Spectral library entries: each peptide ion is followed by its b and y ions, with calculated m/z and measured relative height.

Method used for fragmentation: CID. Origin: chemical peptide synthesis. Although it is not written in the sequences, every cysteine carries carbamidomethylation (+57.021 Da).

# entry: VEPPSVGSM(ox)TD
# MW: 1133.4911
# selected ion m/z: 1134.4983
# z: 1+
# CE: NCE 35
n            m/z          rel. int.    Annotation
1            609.324      2            b6
2            900.413      3            b9
3            906.387      100          y9
4            1001.461     2            b10

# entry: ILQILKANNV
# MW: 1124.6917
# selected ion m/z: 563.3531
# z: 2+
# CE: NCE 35
n            m/z          rel. int.    Annotation
1            227.175      29           b2
2            232.129      11           y2
3            329.698      1            y6^2
4            346.172      6            y3
5            355.234      78           b3
6            390.771      2            b7^2
7            417.209      13           y4
8            450.269      82           y8^2
9            468.318      51           b4
10           504.814      77           b9^2
11           506.811      24           y9^2
12           545.304      100          y5
13           581.402      52           b5
14           658.388      81           y6
15           709.497      13           b6
16           771.472      94           y7
17           780.534      13           b7
18           894.577      29           b8
19           899.531      70           y8
20           1008.620     6            b9
21           1012.615     3            y9

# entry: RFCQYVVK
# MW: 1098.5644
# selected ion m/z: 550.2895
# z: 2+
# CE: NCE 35
n            m/z          rel. int.    Annotation
1            246.181      20           y2
2            296.637      2            b4^2
3            345.250      4            y3
4            378.168      14           b5^2
5            427.703      5            b6^2
6            464.207      2            b3
7            477.237      1            b7^2
8            508.313      3            y4
9            592.266      25           b4
10           755.329      44           b5
11           796.402      1            y6
12           854.398      100          b6
13           943.471      3            y7
14           953.466      82           b7

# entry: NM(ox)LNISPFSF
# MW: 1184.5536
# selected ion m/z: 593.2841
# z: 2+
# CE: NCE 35
n            m/z          rel. int.    Annotation
1            253.118      2            y2
2            489.213      5            b4
3            497.239      10           y4
4            584.271      100          y5
5            602.297      52           b5
6            689.329      7            b6
7            933.450      3            b8
8            1020.482     4            b9

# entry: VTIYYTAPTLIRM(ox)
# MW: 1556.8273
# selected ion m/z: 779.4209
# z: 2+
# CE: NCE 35
n            m/z          rel. int.    Annotation
1            314.207      1            b3
2            322.154      11           y2
3            435.238      7            y3
4            477.271      5            b4
5            541.289      2            y9^2
6            548.323      3            y4
7            622.821      29           y10^2
8            640.334      9            b5
9            649.370      4            y5
10           679.363      10           y11^2
11           696.898      15           b12^2
12           729.887      1            y12^2
13           741.382      6            b6
14           746.423      100          y6
15           812.419      14           b7
16           817.460      31           y7
17           918.508      41           y8
18           1081.571     22           y9
19           1123.603     3            b10
20           1236.688     6            b11
21           1244.634     10           y10
22           1392.789     3            b12

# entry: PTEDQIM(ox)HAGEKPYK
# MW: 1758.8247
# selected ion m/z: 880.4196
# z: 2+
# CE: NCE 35
n            m/z          rel. int.    Annotation
1            310.176      17           y2
2            328.150      25           b3
3            407.229      67           y3
4            443.177      33           b4
5            484.711      25           b8^2
6            520.229      17           b9^2
7            535.324      100          y4
8            548.740      33           b10^2
9            571.236      17           b5
10           595.305      8            y10^2
11           659.335      25           y11^2
12           664.366      17           y5
13           677.309      25           b12^2
14           684.320      50           b6
15           716.848      42           y12^2
16           721.388      33           y6
17           725.835      25           b13^2
18           781.369      33           y13^2
19           792.425      50           y7
20           807.367      67           b14^2
21           831.355      33           b7
22           831.893      50           y14^2
23           929.484      42           y8
24           968.414      42           b8
25           1039.451     33           b9
26           1076.519     42           y9
27           1189.603     17           y10
28           1225.515     100          b11
29           1317.662     33           y11
30           1353.610     92           b12
31           1561.732     17           y13

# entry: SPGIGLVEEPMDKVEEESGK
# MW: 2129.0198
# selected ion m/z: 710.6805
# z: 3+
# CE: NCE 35
n            m/z          rel. int.    Annotation
1            242.114      6            b3
2            291.166      1            y3
3            355.198      5            b4
4            389.185      1            y7^2
5            412.219      2            b5
6            420.209      2            y4
7            453.232      3            y8^2
8            510.746      1            y9^2
9            525.303      3            b6
10           549.251      1            y5
11           576.266      1            y10^2
12           624.792      20           y11^2
13           677.340      3            b13^2
14           678.294      14           y6
15           689.314      14           y12^2
16           726.874      2            b14^2
17           753.414      12           b8
18           777.362      4            y7
19           791.395      2            b15^2
20           803.369      26           y14^2
21           855.916      2            b16^2
22           859.911      9            y15^2
23           882.457      4            b9
24           888.422      100          y16^2
25           905.457      2            y8
26           920.438      2            b17^2
27           944.964      7            y17^2
28           963.954      1            b18^2
29           973.475      25           y18^2
30           979.509      3            b10
31           992.464      3            b19^2
32           1020.484     1            y9
33           1022.001     2            y19^2
34           1225.577     2            b12
35           1248.578     2            y11

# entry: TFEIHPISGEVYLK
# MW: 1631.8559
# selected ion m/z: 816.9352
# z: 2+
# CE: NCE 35
n            m/z          rel. int.    Annotation
1            249.123      2            b2
2            378.166      10           b3
3            423.260      4            y3
4            463.243      2            b8^2
5            491.250      4            b4
6            503.284      2            y9^2
7            522.329      5            y4
8            556.275      3            b10^2
9            571.814      16           y10^2
10           605.809      2            b11^2
11           628.309      43           b5
12           687.340      5            b12^2
13           692.877      5            y12^2
14           708.393      5            y6
15           725.362      3            b6
16           743.882      6            b13^2
17           766.411      4            y13^2
18           795.425      19           y7
19           838.446      4            b7
20           908.509      5            y8
21           925.478      3            b8
22           1005.562     100          y9
23           1111.542     4            b10
24           1142.620     25           y10
25           1210.610     7            b11
26           1255.704     4            y11
27           1373.674     7            b12
28           1384.747     2            y12
29           1486.758     6            b13

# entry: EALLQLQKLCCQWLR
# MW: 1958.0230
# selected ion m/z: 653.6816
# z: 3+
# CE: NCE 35
n            m/z          rel. int.    Annotation
1            201.087      2            b2
2            288.203      6            y2
3            314.171      5            b3
4            381.689      17           y5^2
5            427.255      5            b4
6            461.705      9            y6^2
7            462.779      3            b8^2
8            474.282      9            y3
9            518.247      9            y7^2
10           519.321      5            b9^2
11           555.314      6            b5
12           582.294      29           y8^2
13           599.337      5            b10^2
14           602.341      7            y4
15           646.324      35           y9^2
16           668.398      4            b6
17           679.352      1            b11^2
18           702.866      100          y10^2
19           743.381      3            b12^2
20           762.372      21           y5
21           766.895      98           y11^2
22           796.456      5            b7
23           823.437      32           y12^2
24           836.421      3            b13^2
25           879.979      17           y13^2
26           892.963      4            b14^2
27           915.497      1            y14^2
28           922.402      19           y6
29           924.551      7            b8
30           1035.486     2            y7
31           1037.635     2            b9

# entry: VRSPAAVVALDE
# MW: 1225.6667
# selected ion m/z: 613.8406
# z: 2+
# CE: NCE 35
n            m/z          rel. int.    Annotation
1            256.177      4            b2
2            263.087      35           y2
3            341.206      4            b7^2
4            343.209      2            b3
5            376.171      26           y3
6            390.740      28           b8^2
7            426.259      85           b9^2
8            440.262      2            b4
9            447.209      44           y4
10           482.801      54           b10^2
11           511.299      11           b5
12           540.314      81           b11^2
13           546.277      60           y5
14           564.306      8            y11^2
15           582.336      39           b6
16           645.345      11           y6
17           681.404      81           b7
18           716.383      5            y7
19           780.473      100          b8
20           851.510      66           b9
21           884.472      2            y9
22           964.594      62           b10
23           971.504      6            y10
24           1079.621     8            b11

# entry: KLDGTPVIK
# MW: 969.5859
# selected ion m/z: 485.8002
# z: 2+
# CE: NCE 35
n            m/z          rel. int.    Annotation
1            147.113      7            y1
2            242.186      12           b2
3            260.197      10           y2
4            306.671      1            b6^2
5            357.213      15           b3
6            456.318      11           y4
7            515.282      4            b5
8            557.366      3            y5
9            614.387      33           y6
10           711.404      30           b7
11           729.414      100          y7
12           824.488      40           b8
13           842.498      100          y8

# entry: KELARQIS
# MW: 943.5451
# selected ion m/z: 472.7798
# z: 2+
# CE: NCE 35
n            m/z          rel. int.    Annotation
1            221.637      7            b4^2
2            258.145      11           b2
3            363.716      7            b6^2
4            371.229      4            b3
5            420.259      100          b7^2
6            442.266      11           b4
7            503.294      7            y4
8            574.331      18           y5
9            598.367      4            b5
10           687.415      68           y6
11           726.426      7            b6
12           816.457      79           y7